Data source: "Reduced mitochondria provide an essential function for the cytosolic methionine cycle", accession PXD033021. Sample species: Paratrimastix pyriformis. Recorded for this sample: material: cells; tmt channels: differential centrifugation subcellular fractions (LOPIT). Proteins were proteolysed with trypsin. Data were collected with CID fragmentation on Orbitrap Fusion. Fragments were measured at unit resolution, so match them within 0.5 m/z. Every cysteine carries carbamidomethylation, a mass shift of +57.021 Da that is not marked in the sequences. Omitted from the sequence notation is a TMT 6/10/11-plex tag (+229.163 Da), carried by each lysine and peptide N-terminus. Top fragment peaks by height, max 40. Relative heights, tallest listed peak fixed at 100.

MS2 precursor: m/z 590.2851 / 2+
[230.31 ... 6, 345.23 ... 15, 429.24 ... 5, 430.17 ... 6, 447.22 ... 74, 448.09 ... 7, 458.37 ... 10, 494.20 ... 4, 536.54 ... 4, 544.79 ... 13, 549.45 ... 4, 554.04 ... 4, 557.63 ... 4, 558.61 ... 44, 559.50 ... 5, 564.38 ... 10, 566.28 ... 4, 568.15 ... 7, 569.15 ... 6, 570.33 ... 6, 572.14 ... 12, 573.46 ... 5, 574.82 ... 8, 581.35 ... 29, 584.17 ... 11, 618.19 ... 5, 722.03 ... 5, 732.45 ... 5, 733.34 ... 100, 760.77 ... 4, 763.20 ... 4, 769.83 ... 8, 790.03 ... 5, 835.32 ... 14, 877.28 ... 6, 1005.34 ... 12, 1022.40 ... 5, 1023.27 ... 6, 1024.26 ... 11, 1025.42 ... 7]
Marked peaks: 447.22 y4, 835.32 y7 +ICD, 345.23 b1 +D, 458.37 b2 +I, 618.19 b3 +C, 733.34 b4 +D, 877.28 b6 +GS, 1005.34 b7 +Q, 429.24 y4-H2O, 581.35 precursor-H2O²⁺, 448.09 y4 isotope
Leading candidate: DICDGSQR (0.99)
Modifications: only the fixed ones
Molecular formula: C43[13C]4H79N14[15N]O18S
Error: +0.3 ppm
Explained intensity: 55%
Cleavages seen: 6 of 7
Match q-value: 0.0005
Order not fixed by the main ion series: G5-S6